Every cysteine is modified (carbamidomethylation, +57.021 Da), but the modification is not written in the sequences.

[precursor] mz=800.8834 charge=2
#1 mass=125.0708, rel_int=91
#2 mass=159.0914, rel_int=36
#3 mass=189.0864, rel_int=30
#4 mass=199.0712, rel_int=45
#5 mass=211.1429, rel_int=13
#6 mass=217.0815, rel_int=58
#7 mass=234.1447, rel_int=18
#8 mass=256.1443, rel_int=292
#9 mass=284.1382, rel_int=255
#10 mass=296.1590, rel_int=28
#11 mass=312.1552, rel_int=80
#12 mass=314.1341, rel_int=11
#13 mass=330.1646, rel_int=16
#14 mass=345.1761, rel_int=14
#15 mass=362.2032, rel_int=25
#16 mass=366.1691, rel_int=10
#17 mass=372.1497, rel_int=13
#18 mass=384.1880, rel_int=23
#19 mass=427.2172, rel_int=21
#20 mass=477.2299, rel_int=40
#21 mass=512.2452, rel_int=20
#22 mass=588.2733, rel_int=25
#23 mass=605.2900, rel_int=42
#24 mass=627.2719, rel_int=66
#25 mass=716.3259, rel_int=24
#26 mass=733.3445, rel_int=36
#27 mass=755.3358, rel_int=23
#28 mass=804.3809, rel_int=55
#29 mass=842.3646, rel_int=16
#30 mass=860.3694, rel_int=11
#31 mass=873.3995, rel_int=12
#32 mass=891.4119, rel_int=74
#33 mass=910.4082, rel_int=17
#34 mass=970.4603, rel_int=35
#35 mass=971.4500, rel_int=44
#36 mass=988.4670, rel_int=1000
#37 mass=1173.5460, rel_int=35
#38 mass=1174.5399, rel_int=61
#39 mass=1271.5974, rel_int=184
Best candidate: DTLPWPSAQQDQSK - 0.99
Elemental formula: C69H105N19O25
Theoretical neutral mass: 1599.7529 Da
Precursor mass error: -0.4 ppm
Bond coverage: 11 of 13
Precursor neutral mass: 1599.752 Da
Peak assignments: 159.0914 imm. W | 189.0864 a2 | 199.0712 b2-18 | 211.1429 internal-LP | 217.0815 b2 | 234.1447 y2 | 256.1443 internal-PW-28 | 284.1382 internal-PW | 312.1552 b3-18 | 330.1646 b3 | 345.1761 y3-17 | 362.2032 y3 | 372.1497 internal-QQD | 384.1880 internal-PSAQ | 427.2172 b4 | 477.2299 y4 | 512.2452 internal-PSAQQ | 605.2900 y5 | 627.2719 internal-PSAQQD | 716.3259 y6-17 | 733.3445 y6 | 804.3809 y7 | 873.3995 y8-18 | 891.4119 y8 | 970.4603 y9-18 | 988.4670 y9 | 1174.5399 y10 | 1271.5974 y11

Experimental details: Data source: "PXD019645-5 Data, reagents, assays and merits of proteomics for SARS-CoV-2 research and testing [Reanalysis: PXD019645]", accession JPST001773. Protease used: trypsin. MS/MS acquired on Orbitrap Fusion Lumos.